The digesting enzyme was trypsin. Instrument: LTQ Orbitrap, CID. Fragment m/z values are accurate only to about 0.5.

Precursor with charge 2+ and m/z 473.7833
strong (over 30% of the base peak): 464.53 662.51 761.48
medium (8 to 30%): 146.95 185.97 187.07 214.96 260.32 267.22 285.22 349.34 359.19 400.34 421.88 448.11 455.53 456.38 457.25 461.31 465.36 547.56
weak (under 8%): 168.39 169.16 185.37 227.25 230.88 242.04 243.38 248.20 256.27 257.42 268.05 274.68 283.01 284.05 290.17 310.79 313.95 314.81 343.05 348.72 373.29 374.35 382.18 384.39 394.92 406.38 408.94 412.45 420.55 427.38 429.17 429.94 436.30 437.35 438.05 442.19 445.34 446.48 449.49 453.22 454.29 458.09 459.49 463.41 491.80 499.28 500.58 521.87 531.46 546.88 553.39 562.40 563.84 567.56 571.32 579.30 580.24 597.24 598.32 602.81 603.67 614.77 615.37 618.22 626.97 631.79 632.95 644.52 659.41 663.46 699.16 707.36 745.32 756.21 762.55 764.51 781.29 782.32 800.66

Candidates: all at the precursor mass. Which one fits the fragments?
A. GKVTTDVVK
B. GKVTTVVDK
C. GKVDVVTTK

Candidate C: GKVDVVTTK. Matched b and y ion counts: 10 for A, 10 for B and 15 for C.

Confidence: 0.99
Peak annotations: 146.95: y1, 185.97: b2, 248.20: y2, 267.22: b3-H2O, 285.22: b3, 349.34: y3, 400.34: b4, 448.11: y4, 464.53: prec-H2O(2+), 499.28: b5, 547.56: y5, 598.32: b6, 662.51: y6, 663.46: y6 iso1, 761.48: y7, 762.55: y7 iso1